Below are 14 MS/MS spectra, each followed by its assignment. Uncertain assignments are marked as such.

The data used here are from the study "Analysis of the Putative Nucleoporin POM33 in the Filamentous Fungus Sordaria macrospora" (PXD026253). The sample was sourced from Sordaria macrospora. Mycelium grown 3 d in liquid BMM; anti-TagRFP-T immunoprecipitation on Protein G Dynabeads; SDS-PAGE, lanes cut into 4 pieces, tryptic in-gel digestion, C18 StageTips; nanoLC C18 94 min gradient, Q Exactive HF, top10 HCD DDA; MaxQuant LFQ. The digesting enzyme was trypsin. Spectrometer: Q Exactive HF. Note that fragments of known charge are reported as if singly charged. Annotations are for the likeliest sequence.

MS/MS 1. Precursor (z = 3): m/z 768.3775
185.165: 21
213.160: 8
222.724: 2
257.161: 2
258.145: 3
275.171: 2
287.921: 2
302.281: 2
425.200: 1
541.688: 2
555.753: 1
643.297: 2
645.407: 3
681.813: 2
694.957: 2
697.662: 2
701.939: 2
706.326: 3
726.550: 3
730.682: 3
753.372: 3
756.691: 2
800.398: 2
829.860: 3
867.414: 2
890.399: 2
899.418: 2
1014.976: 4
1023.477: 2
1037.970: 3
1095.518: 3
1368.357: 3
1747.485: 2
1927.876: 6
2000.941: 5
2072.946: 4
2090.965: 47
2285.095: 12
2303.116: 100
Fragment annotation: y2 at 275.17, y7++ at 425.20, y10++ at 555.75, y16++ at 829.86, y18 at 1927.88, y19 at 2090.97, y19+++ at 697.66, y20++ at 1095.52, y20+++ at 730.68, b2 at 213.16, b5 at 645.41, b19++ at 1014.98, y2-H2O at 257.16, y2-NH3 at 258.15, y19-H2O at 2072.95, a2 at 185.17, prec at 2303.12
Proposed peptides:
- IVYLRPGYGSSSSSHNAS[Formyl]HQK (prob. 0.10)
- IVYLRPGYGSSSSS[Formyl]HNASHQK (prob. 0.10)
- IVYLRPGYGSSS[Formyl]SSHNASHQK (prob. 0.10)
- IVYLRPGYGSSSS[Formyl]SHNASHQK (prob. 0.10)
Precursor neutral mass: 2302.111 Da

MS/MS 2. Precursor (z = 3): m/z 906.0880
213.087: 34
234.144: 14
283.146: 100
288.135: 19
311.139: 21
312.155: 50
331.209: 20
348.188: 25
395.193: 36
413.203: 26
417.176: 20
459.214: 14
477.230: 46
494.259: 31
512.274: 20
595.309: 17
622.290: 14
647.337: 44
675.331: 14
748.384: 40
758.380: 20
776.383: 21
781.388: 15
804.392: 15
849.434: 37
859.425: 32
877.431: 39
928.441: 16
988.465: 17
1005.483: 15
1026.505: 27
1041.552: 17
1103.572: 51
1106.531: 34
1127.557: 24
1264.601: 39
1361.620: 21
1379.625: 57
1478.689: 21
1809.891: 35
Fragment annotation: y2 at 234.14, y3 at 348.19, y4 at 477.23, y6 at 647.34, y7 at 748.38, y8 at 877.43, y9 at 1005.48, y10 at 1106.53, y12 at 1264.60, y13 at 1379.63, y14 at 1478.69, b2 at 311.14, b5 at 622.29, y9-NH3 at 988.47, y13-H2O at 1361.62, b7-H2O at 804.39, a2 at 283.15, int(PD) at 213.09, int(TW) at 288.14, int(PDV) at 312.16, int(PDVT) at 413.20, int(TWE) at 417.18, int(PDVTV) at 512.27
Proposed peptides:
- YFPDVTVTWEVDGTTQT[Formyl]TGIENSK (prob. 0.70)
- YFPDVTVTWEVDGTTQTT[Formyl]GIENSK (prob. 0.20)
Precursor neutral mass: 2715.242 Da

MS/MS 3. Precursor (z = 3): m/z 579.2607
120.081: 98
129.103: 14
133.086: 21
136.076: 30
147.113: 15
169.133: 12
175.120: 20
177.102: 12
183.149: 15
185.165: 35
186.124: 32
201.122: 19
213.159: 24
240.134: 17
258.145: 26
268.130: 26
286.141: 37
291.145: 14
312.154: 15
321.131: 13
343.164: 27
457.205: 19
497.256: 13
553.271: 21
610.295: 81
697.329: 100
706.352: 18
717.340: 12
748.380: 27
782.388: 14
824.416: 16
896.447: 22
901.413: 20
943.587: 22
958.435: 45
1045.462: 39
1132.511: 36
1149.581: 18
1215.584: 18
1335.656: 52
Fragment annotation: y1 at 175.12, y5 at 553.27, y6 at 610.30, y7 at 697.33, y9 at 901.41, y10 at 958.44, y11 at 1045.46, y12 at 1132.51, b3 at 286.14, b4 at 343.16, b6 at 457.21, b3-H2O at 268.13, a3 at 258.15, int(SL) at 201.12, Imm-F at 120.08
Proposed peptides:
- [Formyl]-GSLGGGFSSGGFSGGSFSR (prob. 0.50)
- GS[Formyl]LGGGFSSGGFSGGSFSR (prob. 0.25)
Precursor neutral mass: 1734.760 Da

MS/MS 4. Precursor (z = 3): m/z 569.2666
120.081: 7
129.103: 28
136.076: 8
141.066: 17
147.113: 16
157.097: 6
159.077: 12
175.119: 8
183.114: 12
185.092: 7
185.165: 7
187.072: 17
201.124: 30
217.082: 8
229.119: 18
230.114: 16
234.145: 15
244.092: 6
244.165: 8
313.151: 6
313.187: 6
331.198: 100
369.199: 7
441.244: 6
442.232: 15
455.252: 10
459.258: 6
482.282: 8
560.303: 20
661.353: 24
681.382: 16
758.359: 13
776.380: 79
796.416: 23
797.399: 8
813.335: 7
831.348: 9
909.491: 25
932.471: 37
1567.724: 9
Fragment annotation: y1 at 147.11, y2 at 234.15, y3 at 331.20, y4 at 459.26, y5 at 560.30, y6 at 661.35, y7 at 776.38, y9 at 932.47, b2 at 187.07, b3 at 244.09, b9 at 831.35, y1-H2O at 129.10, y3-H2O at 313.19, y3-H2O++ at 157.10, y4-H2O at 441.24, y4-NH3 at 442.23, b9-H2O at 813.34, a2 at 159.08, int(VT-H2O) at 183.11, int(PS) at 185.09, int(VT) at 201.12, int(DT) at 217.08, int(TQ) at 230.11, int(QPS) at 313.15
Proposed peptides:
- ADGN[Deamidated]SVTQGVDTTQPSK (prob. 0.85)
- ADGNSVTQ[Deamidated]GVDTTQPSK (prob. 0.05)
PTMs: deamidation on N4
Chemical formula: C68H112N20O31
Precursor neutral mass: 1704.778 Da
Residues whose order the peaks leave open: A1-D2, N4-Q8

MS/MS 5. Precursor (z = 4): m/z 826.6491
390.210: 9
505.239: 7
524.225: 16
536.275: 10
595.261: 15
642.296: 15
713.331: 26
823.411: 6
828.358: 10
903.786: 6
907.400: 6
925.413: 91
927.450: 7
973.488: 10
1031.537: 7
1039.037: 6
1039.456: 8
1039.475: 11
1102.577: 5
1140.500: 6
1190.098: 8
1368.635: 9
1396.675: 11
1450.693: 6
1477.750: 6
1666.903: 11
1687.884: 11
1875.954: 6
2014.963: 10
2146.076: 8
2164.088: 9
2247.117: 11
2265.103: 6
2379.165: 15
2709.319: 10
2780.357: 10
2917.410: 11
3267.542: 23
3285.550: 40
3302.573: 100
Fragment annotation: y3 at 390.21, y4 at 505.24, y5 at 642.30, y6 at 713.33, y7 at 828.36, y8 at 925.41, y9 at 1039.46, y10 at 1140.50, y25 at 2709.32, y25+++ at 903.79, y26 at 2780.36, y26+++ at 927.45, y27 at 2917.41, b4 at 524.23, b5 at 595.26, b13 at 1477.75, b15 at 1687.88, b17 at 1875.95, b19++ at 1039.04, b20 at 2164.09, b21 at 2265.10, b22 at 2379.17, b22++ at 1190.10, y8-H2O at 907.40, y27-NH3++ at 1450.69, b18-NH3++ at 973.49, b20-H2O at 2146.08, b21-H2O at 2247.12
Proposed peptides:
- [Formyl]-TAWHAGLESILNRPISTSNSTNPDAHDSQR (prob. 0.85)
PTMs: formylation on the N-terminus
Chemical formula: C138H215N45O50
Protein's organism: Sordaria macrospora
Precursor neutral mass: 3302.567 Da
Residues whose order the peaks leave open: T1-W3, G6-R13, P14-I15, S16-T17, S18-N19, S28-R30

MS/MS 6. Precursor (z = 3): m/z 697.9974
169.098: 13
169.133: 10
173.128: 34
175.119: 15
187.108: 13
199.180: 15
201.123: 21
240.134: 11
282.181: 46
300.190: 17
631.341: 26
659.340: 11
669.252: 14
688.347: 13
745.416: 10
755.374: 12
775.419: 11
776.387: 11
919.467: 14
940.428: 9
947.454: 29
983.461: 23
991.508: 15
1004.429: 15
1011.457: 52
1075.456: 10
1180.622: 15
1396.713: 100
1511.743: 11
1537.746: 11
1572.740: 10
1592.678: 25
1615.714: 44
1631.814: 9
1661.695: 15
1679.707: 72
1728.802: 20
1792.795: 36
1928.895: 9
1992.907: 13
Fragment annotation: y1 at 175.12, y9 at 1011.46, y16 at 1592.68, y17 at 1679.71, y18 at 1792.80, y20 at 1992.91, b2 at 187.11, b3 at 300.19, y9-CH4SO at 947.45, y17-CH4SO at 1615.71, y17-H2O at 1661.70, y18-CH4SO at 1728.80, b2-H2O at 169.10, b3-H2O at 282.18
Proposed peptides:
- VSLISGGGSGHEPS[Formyl]FSSM[Oxidation]VGR (prob. 0.10)
- VSLISGGGSGHEPSFS[Formyl]SM[Oxidation]VGR (prob. 0.10)
- VSLISGGGSGHEPSFSS[Formyl]M[Oxidation]VGR (prob. 0.10)
Precursor neutral mass: 2090.970 Da

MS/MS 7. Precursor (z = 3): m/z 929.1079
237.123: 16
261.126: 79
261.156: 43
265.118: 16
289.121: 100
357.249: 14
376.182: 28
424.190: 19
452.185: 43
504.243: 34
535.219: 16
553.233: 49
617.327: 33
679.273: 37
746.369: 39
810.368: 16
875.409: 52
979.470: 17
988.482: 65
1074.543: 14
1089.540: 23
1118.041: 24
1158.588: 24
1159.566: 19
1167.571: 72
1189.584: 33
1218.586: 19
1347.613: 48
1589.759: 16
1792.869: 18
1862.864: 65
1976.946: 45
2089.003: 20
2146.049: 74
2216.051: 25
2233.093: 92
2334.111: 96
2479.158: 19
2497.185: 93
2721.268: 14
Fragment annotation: y2 at 261.16, y3 at 376.18, y4 at 504.24, y5 at 617.33, y6 at 746.37, y7 at 875.41, y8 at 988.48, y9 at 1089.54, y10 at 1218.59, y11 at 1347.61, y13 at 1589.76, y16 at 1862.86, y18 at 2089.00, y19 at 2146.05, y20 at 2233.09, y21 at 2334.11, y21++ at 1167.57, y22 at 2497.19, b2 at 289.12, b3 at 452.19, b4 at 553.23, b7 at 810.37, y17-H2O++ at 979.47, y20-NH3 at 2216.05, y22-H2O at 2479.16, b4-H2O at 535.22, b6-H2O at 679.27, a2 at 261.13, a3 at 424.19, int(YT-CO) at 237.12, int(YT) at 265.12
Proposed peptides:
- [Formyl]-M[Oxidation]IYTSGIISDANKEETLEELQDNK (prob. 0.90)
PTMs: formylation on the N-terminus and oxidation on M1
Chemical formula: C117H189N29O47S
Protein's organism: Sordaria macrospora
Precursor neutral mass: 2784.302 Da
Residues whose order the peaks leave open: M1-I2, S9-A11, N12-K13, N23-K24

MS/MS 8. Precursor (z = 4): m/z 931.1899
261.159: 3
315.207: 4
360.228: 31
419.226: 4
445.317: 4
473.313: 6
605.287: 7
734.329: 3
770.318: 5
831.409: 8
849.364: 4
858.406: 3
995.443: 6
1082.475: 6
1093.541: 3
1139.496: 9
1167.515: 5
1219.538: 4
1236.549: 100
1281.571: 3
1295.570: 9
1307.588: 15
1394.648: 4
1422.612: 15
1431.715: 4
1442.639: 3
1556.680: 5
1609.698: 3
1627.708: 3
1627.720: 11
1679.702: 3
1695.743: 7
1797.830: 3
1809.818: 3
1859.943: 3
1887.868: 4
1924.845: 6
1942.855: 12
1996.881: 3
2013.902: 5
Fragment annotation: y5 at 419.23, y7 at 605.29, y8 at 734.33, y10 at 995.44, y11 at 1082.48, y12 at 1139.50, y13 at 1236.55, y14 at 1307.59, y15 at 1422.61, b3 at 360.23, b4 at 473.31, a4 at 445.32, int(IF) at 261.16
Proposed peptides:
- VIFLPATNHTM[Oxidation]PTQAQFN[Deamidated]ASLDAPGSFNEGEGSGAK (prob. 0.30)
- VIFLPATN[Deamidated]HTM[Oxidation]PTQAQFNASLDAPGSFNEGEGSGAK (prob. 0.30)
- VIFLPATNHTM[Oxidation]PTQAQFNASLDAPGSFNEGEGSGAK picked at isotope +1 (prob. 0.15)
Precursor neutral mass: 3720.730 Da

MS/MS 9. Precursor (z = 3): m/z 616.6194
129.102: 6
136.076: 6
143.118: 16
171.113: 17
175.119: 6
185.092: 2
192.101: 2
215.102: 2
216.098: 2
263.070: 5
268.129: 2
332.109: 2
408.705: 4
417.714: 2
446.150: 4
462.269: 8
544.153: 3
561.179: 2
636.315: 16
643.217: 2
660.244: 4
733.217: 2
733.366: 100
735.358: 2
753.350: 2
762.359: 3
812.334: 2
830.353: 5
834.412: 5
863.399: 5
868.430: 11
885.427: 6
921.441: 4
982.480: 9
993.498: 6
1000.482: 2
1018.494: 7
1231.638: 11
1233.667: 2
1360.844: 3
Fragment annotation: y1 at 175.12, y4 at 462.27, y5 at 636.32, y6 at 733.37, y7 at 834.41, y7++ at 417.71, y8 at 921.44, y9 at 1018.49, b2 at 171.11, b8 at 830.35, y7-H2O++ at 408.71, y9-H2O at 1000.48, b8-H2O at 812.33, a2 at 143.12, int(PS) at 185.09, int(VD) at 215.10, int(NT) at 216.10, int(TDD) at 332.11, int(DNTD) at 446.15
Proposed peptides:
- AVVDNTDDPSTPC[Propionamide]STVR (prob. 0.90)
PTMs: propionamide on C13
Chemical formula: C74H122N22O31S
Protein's organism: Sordaria macrospora
Precursor neutral mass: 1846.836 Da
Residues whose order the peaks leave open: A1-V2, V3-D8, S14-V16

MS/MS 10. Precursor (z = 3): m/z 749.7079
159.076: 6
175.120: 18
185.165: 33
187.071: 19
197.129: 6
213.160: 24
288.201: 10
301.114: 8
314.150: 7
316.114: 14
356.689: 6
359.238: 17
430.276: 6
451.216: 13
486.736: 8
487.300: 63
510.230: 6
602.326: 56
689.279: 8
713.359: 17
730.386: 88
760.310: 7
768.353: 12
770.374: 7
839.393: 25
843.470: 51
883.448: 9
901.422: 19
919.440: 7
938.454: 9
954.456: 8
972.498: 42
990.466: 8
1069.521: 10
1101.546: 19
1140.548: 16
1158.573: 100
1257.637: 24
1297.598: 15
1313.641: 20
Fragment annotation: y1 at 175.12, y2 at 288.20, y3 at 359.24, y4 at 430.28, y5 at 487.30, y6 at 602.33, y7 at 730.39, y8 at 843.47, y9 at 972.50, y10 at 1101.55, y11 at 1158.57, y12 at 1257.64, b2 at 213.16, b10 at 919.44, b11 at 990.47, y7-NH3 at 713.36, y7-H2O++ at 356.69, y11-H2O at 1140.55, b10-H2O at 901.42, a2 at 185.17, int(SA) at 159.08, int(GE) at 187.07, int(QDG) at 301.11, int(GEE) at 316.11
Proposed peptides:
- IVTS[Formyl]SGSSATAVGEEIQDGAALR (prob. 0.20)
- IVTSS[Formyl]GSSATAVGEEIQDGAALR (prob. 0.20)
- IVTSSGS[Formyl]SATAVGEEIQDGAALR (prob. 0.20)
- IVTSSGSS[Formyl]ATAVGEEIQDGAALR (prob. 0.20)
Precursor neutral mass: 2246.102 Da

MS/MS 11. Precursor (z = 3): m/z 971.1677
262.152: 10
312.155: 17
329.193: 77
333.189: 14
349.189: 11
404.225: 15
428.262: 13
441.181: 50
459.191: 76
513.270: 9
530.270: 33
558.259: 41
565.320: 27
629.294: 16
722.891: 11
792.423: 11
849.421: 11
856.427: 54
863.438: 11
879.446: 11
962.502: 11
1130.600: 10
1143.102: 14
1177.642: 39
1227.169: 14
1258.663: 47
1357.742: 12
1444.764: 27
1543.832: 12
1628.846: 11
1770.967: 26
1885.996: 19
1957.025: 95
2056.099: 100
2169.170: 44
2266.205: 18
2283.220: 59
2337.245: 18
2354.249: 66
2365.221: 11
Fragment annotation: y3 at 329.19, y4 at 428.26, y5 at 565.32, y10 at 1130.60, y12 at 1258.66, y13 at 1357.74, y14 at 1444.76, y14++ at 722.89, y15 at 1543.83, y17 at 1770.97, y18 at 1886.00, y19 at 1957.03, y20 at 2056.10, y21 at 2169.17, y22 at 2283.22, y23 at 2354.25, y23++ at 1177.64, y24++ at 1227.17, b3 at 312.16, b4 at 459.19, b5 at 558.26, b6 at 629.29, b8 at 856.43, y22-NH3 at 2266.21, y23-NH3 at 2337.25, b4-H2O at 441.18, b8-CH4SO at 792.42
Proposed peptides:
- EVT[Dehydrated]M[Oxidation]VANLVADNLVSVGASLEHVHVPGR (prob. 0.75)
- E[Dehydrated]VTM[Oxidation]VANLVADNLVSVGASLEHVHVPGR (prob. 0.15)
Protein's organism: Sordaria macrospora
Precursor neutral mass: 2910.481 Da

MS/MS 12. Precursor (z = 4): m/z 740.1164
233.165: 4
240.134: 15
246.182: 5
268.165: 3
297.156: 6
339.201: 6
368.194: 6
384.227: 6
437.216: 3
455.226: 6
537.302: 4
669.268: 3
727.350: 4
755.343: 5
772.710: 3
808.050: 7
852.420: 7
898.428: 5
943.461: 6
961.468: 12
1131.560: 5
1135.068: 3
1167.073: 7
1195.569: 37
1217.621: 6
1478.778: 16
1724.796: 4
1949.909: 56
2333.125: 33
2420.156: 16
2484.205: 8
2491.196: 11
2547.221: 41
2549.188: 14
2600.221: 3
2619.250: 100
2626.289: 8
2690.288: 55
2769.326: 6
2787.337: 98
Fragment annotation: y2 at 246.18, y5 at 537.30, y11 at 1195.57, y15 at 1724.80, y17 at 1949.91, y21 at 2333.13, y21++ at 1167.07, y22 at 2420.16, y23 at 2491.20, y25 at 2619.25, y26 at 2690.29, y27 at 2787.34, b3 at 268.17, b4 at 339.20, y21-CH4SO++ at 1135.07, y24-CH4SO at 2484.21, y26-CH4SO at 2626.29, y27-H2O at 2769.33, int(APA) at 240.13, int(PAAG) at 297.16, int(PAAGA) at 368.19, int(PSAK) at 384.23, int(PAAGAS) at 455.23, int(PQYTQH) at 755.34
Proposed peptides:
- VAPAAGASPSAKPQYTQHPM[Oxidation]S[Formyl]DAIGSFVK (prob. 0.35)
Precursor neutral mass: 2956.436 Da

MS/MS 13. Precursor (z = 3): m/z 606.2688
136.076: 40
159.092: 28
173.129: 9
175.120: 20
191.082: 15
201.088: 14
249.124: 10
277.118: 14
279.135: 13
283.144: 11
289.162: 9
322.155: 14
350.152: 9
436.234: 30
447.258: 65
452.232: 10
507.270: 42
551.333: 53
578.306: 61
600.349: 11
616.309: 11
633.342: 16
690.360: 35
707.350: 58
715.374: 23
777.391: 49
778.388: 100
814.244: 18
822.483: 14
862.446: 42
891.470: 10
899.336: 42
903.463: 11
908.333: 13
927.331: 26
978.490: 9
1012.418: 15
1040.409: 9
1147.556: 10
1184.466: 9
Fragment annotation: no ion series assigned
Proposed peptides: unidentified
Precursor neutral mass: 1815.785 Da

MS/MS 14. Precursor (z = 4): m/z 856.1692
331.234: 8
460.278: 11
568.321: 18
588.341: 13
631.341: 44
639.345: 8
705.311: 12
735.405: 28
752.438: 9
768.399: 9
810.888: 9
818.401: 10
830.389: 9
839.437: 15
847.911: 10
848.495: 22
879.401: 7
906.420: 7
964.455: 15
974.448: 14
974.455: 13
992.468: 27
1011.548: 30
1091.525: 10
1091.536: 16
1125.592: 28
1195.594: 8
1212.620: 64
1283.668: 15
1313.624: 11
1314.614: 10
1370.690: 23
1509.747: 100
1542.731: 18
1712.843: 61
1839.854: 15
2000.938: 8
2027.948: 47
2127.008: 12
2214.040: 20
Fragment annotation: y6 at 631.34, y7 at 768.40, y8 at 839.44, y12 at 1313.62, y14 at 1509.75, y17 at 1839.85, y19 at 2027.95, y20 at 2127.01, y21 at 2214.04, y15-NH3++ at 810.89, b8-H2O at 818.40, b9-NH3 at 906.42, b10-H2O at 992.47, b11-H2O at 1091.54
Proposed peptides:
- QSSGLYSLSSVVSVTSS[Formyl]SQPVTC[Carbamidomethyl]NVAHPATNTK (prob. 0.15)
- QSSGLYSLSSVVSVTSSS[Formyl]QPVTC[Carbamidomethyl]NVAHPATNTK (prob. 0.15)
- QSSGLYSLSSVVSVTS[Formyl]SSQPVTC[Carbamidomethyl]NVAHPATNTK (prob. 0.05)
Precursor neutral mass: 3420.648 Da